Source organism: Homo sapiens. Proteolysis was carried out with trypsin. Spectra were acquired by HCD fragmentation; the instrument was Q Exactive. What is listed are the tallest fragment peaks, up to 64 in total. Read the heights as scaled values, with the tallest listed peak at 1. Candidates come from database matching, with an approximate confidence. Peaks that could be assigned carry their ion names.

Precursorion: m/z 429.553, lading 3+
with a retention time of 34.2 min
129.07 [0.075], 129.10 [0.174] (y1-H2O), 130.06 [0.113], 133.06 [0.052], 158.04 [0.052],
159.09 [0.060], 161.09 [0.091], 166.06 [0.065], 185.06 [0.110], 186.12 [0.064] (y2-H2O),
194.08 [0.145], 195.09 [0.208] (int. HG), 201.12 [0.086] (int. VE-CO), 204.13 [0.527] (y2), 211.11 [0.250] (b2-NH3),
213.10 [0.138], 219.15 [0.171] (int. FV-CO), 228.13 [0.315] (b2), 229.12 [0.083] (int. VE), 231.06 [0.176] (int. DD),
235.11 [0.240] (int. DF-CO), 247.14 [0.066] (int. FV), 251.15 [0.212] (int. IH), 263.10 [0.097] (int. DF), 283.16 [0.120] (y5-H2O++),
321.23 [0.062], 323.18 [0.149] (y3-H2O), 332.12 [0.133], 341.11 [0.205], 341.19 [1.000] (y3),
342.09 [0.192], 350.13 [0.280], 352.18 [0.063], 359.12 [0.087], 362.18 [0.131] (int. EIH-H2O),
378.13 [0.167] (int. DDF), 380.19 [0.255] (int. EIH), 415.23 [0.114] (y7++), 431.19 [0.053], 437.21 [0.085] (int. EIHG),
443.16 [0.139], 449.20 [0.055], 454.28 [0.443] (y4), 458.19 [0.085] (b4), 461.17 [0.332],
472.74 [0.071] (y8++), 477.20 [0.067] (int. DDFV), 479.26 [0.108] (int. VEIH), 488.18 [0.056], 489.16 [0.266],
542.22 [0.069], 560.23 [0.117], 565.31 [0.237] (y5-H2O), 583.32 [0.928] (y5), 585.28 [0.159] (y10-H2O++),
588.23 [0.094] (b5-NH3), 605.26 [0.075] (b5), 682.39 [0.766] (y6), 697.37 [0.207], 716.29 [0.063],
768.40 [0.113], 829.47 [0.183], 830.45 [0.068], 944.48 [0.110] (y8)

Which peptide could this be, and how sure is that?
1. VQDDFVEIHGK	0.99

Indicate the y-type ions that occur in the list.
y2, y3, y4, y5, y6, y7 and y8.